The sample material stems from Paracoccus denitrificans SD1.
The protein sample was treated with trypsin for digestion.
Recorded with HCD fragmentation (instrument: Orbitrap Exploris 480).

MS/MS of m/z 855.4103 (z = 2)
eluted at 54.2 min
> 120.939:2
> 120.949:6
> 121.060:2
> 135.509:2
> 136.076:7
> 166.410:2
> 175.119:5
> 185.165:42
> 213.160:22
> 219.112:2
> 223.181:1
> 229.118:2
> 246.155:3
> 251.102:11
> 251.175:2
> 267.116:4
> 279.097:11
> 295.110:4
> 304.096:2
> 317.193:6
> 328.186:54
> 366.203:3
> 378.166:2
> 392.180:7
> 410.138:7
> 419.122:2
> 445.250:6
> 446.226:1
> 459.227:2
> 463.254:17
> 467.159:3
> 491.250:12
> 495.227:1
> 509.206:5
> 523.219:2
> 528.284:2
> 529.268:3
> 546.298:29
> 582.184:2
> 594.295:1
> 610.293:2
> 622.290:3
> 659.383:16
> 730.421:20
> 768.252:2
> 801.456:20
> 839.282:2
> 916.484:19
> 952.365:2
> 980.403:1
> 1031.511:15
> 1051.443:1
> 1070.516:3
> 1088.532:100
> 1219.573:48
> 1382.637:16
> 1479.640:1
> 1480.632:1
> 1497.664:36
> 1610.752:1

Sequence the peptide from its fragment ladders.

The precursor at m/z 855.4103, charge 2+, has a neutral mass of 1708.806 Da.

y ions read from the C-terminal end; the starting point is water plus a proton (19.018):
y1 175.119: +156.101 = R
y2 246.155: +71.036 = A
y3 317.193: +71.038 = A
y4 445.250: +128.057 = Q
y5 546.298: +101.048 = T
y6 659.383: +113.085 = L/I
y7 730.421: +71.038 = A
y8 801.456: +71.035 = A
y9 916.484: +115.028 = D
y10 1031.511: +115.027 = D
y11 1088.532: +57.021 = G
y12 1219.573: +131.041 = M
y13 1382.637: +163.064 = Y
y14 1497.664: +115.027 = D
y15 1610.752: +113.088 = L/I
Between the last y ion and the whole peptide (MH+): 99.06 = V

The b series is read from the N-terminus and starts from a proton (1.007):
b2 213.160: +212.153 = possibly L/I + V (order not shown)
b3 328.186: +115.026 = D
b4 491.250: +163.064 = Y
b5 622.290: +131.040 = M
b(n) 980.403: +358.113 = an unread stretch
b(n) 1051.443: +71.040 = A

Match = VIDYMGDDAAITQAAR, mass (calc.) = 1708.809 Da. The masses do not tell L from I, so that choice is not read from the ladders.

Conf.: 99%
Explained peaks: immonium Y = 136.076; y1 = 175.119; a2 = 185.165; b2 = 213.160; int ID = 229.118; y2 = 246.155; int DY-CO = 251.102; int YM-CO = 267.116; int DY = 279.097; int YM = 295.110; int MGD = 304.096; y3 = 317.193; b3 = 328.186; int IDY = 392.180; int DYM = 410.138; int MGDD = 419.122; y4 = 445.250; a4 = 463.254; int DYMG = 467.159; b4 = 491.250; int IDYM = 523.219; y5-H2O = 528.284; y5-NH3 = 529.268; y5 = 546.298; a5 = 594.295; y12 2+ = 610.293; b5 = 622.290; y6 = 659.383; y7 = 730.421; y8 = 801.456; y9 = 916.484; b9 = 980.403; y10 = 1031.511; b10 = 1051.443; y11-H2O = 1070.516; y11 = 1088.532; y12 = 1219.573; y13 = 1382.637; y14-H2O = 1479.640; y14-NH3 = 1480.632; y14 = 1497.664; y15 = 1610.752